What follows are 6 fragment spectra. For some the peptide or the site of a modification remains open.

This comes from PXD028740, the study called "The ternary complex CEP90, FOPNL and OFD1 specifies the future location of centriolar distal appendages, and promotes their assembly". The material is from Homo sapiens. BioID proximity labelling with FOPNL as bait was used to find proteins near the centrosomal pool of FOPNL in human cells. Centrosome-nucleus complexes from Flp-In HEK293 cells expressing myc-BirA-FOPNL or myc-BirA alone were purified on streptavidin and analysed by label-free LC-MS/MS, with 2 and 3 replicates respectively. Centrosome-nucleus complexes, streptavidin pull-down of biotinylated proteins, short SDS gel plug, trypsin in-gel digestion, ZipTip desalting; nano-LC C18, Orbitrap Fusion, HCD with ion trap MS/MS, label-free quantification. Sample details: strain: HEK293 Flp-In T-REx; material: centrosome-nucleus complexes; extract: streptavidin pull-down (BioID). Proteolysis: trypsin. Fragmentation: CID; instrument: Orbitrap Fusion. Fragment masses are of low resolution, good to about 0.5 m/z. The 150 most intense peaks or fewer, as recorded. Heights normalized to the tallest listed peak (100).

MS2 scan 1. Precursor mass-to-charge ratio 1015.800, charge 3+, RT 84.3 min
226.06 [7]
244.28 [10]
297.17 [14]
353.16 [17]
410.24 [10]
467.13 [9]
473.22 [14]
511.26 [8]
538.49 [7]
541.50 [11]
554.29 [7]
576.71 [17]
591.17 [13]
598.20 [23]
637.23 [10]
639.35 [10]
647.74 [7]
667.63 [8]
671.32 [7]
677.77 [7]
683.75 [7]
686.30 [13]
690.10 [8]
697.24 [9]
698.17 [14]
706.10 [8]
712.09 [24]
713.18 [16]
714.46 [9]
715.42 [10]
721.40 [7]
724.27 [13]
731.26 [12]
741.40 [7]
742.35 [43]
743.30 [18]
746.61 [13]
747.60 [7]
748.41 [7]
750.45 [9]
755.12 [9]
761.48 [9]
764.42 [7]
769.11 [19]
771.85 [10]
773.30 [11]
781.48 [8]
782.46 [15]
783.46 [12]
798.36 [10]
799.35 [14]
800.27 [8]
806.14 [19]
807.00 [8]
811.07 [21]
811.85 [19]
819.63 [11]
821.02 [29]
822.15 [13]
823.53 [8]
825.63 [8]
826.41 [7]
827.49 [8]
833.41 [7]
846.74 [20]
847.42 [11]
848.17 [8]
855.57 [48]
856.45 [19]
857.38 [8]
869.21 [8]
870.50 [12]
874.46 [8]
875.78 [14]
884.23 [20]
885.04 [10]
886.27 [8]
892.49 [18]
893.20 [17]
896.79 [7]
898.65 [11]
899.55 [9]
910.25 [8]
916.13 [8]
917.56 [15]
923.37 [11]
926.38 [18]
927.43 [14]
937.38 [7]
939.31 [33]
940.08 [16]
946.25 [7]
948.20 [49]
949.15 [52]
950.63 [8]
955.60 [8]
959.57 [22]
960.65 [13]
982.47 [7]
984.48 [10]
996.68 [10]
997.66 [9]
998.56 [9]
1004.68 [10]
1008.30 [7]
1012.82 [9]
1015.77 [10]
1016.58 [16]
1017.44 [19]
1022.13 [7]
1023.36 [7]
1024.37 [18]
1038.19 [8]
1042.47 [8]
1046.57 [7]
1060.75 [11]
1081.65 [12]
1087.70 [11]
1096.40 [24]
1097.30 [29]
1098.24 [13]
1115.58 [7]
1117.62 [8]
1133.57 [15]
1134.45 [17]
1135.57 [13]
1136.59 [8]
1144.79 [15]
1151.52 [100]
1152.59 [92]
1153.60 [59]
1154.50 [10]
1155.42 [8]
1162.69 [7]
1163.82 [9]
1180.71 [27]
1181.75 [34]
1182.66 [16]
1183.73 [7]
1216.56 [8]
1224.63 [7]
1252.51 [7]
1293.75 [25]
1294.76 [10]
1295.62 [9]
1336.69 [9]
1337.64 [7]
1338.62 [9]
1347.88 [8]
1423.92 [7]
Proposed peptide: VMSNLVEHNGVLESEAGQPQALGSSGTC[Carbamidomethyl]SS
Estimated probability: 0.99
Modifications: carbamidomethylation on C28; Monoisotopic mass: 3044.3815 Da; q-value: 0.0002; Measured neutral mass: 3044.378 Da
Fragment annotation: 353.16 y3, 511.26 y5, 598.20 y6, 742.35 y8, 926.38 y10, 1151.52 y12, 1336.69 y14, 1081.65 b10, 541.50 b10 2+, 1180.71 b11, 1293.75 b12, 712.09 b13 2+, 884.23 b17 2+, 948.20 b18 2+, 996.68 b19 2+, 1060.75 b20 2+, 1096.40 b21 2+, 1224.63 b24 2+, 1133.57 y12-H2O, 892.49 b8-H2O, 1162.69 b11-H2O, 939.31 b18-H2O 2+, 855.57 y9 or b16 2+, 743.30 y8 isotope, 1152.59 y12 isotope, 1294.76 b12 isotope, 1337.64 y14 isotope

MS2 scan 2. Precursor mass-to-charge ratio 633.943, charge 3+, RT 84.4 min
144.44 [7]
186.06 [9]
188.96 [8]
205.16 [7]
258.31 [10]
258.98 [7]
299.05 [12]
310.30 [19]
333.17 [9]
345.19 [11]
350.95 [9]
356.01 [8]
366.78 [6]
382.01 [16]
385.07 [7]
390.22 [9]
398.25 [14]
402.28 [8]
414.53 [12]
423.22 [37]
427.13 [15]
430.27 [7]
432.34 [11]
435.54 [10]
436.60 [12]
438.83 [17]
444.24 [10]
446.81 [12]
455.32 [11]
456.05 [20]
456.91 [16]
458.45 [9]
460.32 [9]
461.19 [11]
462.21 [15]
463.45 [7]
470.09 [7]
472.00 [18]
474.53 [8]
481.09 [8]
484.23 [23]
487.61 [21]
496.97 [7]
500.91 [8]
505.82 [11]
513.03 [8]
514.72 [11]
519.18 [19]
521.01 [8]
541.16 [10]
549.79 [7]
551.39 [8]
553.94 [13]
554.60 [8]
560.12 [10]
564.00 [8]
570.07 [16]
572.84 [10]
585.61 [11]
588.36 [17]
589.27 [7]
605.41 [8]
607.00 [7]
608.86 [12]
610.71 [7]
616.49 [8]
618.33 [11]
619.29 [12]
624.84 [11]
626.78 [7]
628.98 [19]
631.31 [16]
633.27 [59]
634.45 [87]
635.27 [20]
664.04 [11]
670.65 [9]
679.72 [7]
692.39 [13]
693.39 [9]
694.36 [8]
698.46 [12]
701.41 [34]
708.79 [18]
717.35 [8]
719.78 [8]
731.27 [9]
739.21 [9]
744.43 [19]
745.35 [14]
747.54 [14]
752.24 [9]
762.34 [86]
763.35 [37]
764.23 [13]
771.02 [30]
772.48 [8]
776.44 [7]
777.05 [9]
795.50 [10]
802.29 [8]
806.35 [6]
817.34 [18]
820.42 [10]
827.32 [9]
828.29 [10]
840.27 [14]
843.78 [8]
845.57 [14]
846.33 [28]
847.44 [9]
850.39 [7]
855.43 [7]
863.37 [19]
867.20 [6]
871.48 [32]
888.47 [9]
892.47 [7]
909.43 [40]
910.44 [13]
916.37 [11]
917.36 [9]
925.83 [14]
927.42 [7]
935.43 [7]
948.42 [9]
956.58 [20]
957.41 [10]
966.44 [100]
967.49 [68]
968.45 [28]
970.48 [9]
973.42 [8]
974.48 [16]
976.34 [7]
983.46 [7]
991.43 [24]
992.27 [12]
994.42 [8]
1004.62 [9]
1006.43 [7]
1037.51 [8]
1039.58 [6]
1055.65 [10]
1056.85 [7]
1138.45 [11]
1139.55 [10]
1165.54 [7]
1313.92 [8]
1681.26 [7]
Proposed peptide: QFGQWDTAGFENEDQK
Estimated probability: 0.99
Modifications: none; Monoisotopic mass: 1898.8071 Da; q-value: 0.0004; Measured neutral mass: 1898.807 Da
Fragment annotation: 390.22 y3, 909.43 y7, 455.32 y7 2+, 966.44 y8, 1037.51 y9, 333.17 b3, 461.19 b4, 863.37 b7, 991.43 b9, 892.47 y7-NH3, 444.24 b4-NH3, 846.33 b7-NH3, 916.37 b8-H2O, 973.42 b9-H2O, 519.18 y4 or y9 2+, 570.07 y10 2+ or b10 2+, 762.34 y6 or b6, 1138.45 y10 or b10, 847.44 b7-NH3 isotope, 910.44 y7 isotope, 967.49 y8 isotope, 992.27 b9 isotope

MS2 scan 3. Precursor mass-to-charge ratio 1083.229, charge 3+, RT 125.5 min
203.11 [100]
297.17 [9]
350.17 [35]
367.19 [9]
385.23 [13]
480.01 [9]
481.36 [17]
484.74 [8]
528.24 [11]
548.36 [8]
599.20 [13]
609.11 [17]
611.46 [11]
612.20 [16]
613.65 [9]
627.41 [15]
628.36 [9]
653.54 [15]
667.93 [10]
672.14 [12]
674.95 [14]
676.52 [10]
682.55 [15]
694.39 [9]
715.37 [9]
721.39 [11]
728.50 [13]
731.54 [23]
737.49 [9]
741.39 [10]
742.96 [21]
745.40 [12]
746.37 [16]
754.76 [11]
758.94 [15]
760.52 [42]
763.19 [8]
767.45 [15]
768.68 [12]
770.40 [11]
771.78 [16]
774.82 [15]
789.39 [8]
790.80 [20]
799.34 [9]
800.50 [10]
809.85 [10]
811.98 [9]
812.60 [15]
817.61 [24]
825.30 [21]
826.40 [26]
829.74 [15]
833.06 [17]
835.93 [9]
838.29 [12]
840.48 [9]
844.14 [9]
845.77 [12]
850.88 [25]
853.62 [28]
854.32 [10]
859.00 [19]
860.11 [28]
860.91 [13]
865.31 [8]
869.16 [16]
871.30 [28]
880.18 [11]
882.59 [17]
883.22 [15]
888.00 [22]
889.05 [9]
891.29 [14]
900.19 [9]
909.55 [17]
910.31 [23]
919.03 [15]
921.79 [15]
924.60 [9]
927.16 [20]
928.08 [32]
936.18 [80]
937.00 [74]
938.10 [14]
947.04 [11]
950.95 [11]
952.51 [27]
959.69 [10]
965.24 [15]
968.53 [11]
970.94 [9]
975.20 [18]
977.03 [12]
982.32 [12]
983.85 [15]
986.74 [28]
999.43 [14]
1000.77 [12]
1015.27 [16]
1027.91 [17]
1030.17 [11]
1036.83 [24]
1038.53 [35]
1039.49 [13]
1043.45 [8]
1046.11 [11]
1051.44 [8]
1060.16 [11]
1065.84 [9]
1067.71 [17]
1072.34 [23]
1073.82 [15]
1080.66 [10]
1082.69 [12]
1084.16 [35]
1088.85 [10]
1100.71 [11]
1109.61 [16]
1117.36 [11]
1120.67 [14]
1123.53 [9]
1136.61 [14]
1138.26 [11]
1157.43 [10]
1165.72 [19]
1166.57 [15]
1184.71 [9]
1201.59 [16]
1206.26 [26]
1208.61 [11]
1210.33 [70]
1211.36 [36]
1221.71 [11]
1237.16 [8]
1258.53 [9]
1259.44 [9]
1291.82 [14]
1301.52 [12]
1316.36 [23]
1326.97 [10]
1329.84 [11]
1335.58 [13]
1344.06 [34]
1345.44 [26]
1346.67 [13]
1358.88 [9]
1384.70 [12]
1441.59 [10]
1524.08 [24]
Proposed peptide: NQQLKEPEAAGPVGTEPTVETLEPLGVLFPS
Estimated probability: 0.90
Modifications: none; Monoisotopic mass: 3246.6660 Da; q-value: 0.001; Measured neutral mass: 3246.665 Da
Fragment annotation: 203.11 y2, 350.17 y3, 612.20 b5, 741.39 b6, 1109.61 b10, 924.60 b18 2+, 1210.33 b23 2+, 1344.06 b26 2+, 1038.53 b9 or b20 2+

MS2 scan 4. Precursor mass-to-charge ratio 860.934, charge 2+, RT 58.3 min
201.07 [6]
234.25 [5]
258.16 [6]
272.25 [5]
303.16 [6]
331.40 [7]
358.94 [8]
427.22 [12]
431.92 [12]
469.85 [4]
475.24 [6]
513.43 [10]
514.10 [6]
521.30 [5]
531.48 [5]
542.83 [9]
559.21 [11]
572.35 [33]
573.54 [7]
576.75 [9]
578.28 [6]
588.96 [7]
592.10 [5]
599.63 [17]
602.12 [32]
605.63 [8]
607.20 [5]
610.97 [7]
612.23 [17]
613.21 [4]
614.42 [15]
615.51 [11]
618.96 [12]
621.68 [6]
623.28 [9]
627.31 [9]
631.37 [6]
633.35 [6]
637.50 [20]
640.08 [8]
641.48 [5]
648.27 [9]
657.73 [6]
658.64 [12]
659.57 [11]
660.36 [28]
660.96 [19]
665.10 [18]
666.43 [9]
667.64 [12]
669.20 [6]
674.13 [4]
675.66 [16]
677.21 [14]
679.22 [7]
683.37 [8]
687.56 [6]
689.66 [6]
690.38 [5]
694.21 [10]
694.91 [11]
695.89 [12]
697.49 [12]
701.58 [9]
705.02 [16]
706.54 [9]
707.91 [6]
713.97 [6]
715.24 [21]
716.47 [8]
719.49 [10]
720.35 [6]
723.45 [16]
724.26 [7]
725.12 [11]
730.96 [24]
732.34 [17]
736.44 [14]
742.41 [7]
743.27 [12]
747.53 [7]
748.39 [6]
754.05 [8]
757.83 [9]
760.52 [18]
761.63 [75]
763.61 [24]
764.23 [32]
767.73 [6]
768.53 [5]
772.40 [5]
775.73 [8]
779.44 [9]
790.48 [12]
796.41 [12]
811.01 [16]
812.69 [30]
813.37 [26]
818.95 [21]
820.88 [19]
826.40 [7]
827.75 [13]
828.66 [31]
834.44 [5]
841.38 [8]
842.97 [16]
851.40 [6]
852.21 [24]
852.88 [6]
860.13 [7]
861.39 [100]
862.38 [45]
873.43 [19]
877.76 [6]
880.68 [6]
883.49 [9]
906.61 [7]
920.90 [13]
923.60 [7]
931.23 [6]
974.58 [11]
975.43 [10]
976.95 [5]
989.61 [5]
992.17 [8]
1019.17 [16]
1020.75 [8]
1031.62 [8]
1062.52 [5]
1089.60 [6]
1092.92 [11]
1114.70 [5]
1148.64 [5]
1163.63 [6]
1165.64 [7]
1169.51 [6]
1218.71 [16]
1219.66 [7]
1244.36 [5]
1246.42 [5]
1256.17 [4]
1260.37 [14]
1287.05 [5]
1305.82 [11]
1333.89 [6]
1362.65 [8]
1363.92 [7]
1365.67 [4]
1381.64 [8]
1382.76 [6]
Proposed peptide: ASISGSEDITTSPQLSK
Estimated probability: 0.70
Other contenders: another sequence or form (0.30)
Measured neutral mass: 1719.853 Da
Fragment annotation: 234.25 y2, 572.35 y5, 760.52 y7, 974.58 y9, 1089.60 y10, 1218.71 y11, 1305.82 y12, 1362.65 y13, 272.25 b3, 1062.52 b11, 1246.42 b13, 641.48 y6-H2O, 614.42 b7-H2O, 852.21 precursor-H2O 2+, 573.54 y5 isotope, 1219.66 y11 isotope

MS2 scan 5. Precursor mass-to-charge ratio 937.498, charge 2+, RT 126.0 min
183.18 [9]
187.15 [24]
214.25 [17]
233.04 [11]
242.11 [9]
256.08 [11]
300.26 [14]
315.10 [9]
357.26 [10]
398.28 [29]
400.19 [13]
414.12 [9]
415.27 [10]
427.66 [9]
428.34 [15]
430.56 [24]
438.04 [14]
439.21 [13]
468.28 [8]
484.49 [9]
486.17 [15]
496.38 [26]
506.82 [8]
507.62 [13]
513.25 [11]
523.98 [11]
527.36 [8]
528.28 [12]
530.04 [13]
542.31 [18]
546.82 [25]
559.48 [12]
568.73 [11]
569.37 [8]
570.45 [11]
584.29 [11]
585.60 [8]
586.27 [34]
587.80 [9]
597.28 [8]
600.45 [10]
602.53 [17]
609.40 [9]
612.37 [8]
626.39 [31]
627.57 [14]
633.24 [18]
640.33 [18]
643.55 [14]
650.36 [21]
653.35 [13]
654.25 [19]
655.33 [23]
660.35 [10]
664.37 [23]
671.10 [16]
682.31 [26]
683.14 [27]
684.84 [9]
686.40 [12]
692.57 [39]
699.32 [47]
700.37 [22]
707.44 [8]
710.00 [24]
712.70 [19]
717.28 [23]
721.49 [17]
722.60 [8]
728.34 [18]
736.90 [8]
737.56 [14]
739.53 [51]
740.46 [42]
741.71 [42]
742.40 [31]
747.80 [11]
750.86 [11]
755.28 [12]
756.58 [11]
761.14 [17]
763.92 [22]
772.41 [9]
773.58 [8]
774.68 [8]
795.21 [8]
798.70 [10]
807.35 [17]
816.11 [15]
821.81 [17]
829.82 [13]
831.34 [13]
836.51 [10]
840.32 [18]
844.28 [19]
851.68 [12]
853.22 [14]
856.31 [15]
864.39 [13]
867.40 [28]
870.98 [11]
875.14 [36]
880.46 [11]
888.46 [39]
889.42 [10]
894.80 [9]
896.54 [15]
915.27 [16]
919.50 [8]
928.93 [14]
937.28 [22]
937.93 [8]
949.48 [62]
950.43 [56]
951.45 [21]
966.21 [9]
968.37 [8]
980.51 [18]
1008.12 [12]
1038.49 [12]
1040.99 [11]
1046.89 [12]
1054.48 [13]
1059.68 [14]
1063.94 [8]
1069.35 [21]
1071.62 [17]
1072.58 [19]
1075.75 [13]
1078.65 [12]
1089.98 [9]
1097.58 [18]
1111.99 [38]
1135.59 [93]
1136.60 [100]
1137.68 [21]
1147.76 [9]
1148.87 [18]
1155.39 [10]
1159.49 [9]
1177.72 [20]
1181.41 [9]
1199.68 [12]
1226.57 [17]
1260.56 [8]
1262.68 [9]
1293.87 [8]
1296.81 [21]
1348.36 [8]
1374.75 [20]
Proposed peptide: VSQLPTLPPPM[Oxidation]PWNLPA
Estimated probability: 0.55
Other contenders: another sequence or form (0.45)
Measured neutral mass: 1872.981 Da
Fragment annotation: 300.26 y3, 600.45 y5, 1038.49 y9, 1135.59 y10, 315.10 b3, 428.34 b4, 626.39 b6, 739.53 b7, 836.51 b8, 1177.72 b11, 609.40 b6-NH3, 721.49 b7-H2O, 187.15 y2 or b2, 627.57 b6 isotope, 722.60 b7-H2O isotope

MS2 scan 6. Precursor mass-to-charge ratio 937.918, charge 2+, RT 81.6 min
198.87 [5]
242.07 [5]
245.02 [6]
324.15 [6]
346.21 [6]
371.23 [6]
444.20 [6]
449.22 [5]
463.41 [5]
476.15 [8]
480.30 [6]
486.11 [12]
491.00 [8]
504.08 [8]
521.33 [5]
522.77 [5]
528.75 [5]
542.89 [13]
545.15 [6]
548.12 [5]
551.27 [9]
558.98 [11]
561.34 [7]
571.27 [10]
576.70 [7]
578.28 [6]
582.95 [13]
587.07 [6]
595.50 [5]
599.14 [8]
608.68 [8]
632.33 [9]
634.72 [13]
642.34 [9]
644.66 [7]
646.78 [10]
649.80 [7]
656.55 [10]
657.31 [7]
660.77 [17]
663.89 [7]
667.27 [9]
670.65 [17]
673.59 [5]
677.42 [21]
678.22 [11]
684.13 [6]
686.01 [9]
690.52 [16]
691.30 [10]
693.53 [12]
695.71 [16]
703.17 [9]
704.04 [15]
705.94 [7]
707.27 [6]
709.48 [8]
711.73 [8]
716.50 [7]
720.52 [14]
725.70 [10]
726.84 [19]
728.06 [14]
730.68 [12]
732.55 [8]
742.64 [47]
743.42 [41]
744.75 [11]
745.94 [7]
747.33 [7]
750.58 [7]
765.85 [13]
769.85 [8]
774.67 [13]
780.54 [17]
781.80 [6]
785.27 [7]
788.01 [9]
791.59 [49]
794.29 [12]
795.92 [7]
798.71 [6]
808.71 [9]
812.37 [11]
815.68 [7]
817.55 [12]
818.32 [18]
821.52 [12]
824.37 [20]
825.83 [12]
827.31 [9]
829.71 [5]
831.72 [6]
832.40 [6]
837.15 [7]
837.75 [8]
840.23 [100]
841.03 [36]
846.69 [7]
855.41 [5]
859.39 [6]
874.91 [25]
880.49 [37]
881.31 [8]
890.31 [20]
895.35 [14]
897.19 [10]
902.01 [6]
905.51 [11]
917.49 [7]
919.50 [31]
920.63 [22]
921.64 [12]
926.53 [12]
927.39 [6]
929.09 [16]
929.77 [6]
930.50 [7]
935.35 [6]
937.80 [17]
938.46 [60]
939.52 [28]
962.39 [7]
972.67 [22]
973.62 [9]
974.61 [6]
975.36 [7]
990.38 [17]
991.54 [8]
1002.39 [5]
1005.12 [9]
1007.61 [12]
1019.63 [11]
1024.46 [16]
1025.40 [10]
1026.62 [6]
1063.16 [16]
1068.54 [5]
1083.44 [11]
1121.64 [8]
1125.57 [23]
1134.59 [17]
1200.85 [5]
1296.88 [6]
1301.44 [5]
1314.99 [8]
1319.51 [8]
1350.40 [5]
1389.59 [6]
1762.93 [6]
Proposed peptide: LAGEDTYTEAFVDSGGDK
Estimated probability: 0.99
Modifications: none; Monoisotopic mass: 1873.8218 Da; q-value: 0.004; Measured neutral mass: 1873.821 Da
Fragment annotation: 463.41 y5, 578.28 y6, 677.42 y7, 824.37 y8, 895.35 y9, 1024.46 y10, 1125.57 y11, 1389.59 y13, 817.55 y15 2+, 242.07 b3, 371.23 b4, 486.11 b5, 561.34 y6-NH3, 962.39 b9-H2O, 929.09 precursor-H2O 2+, 1025.40 y10 isotope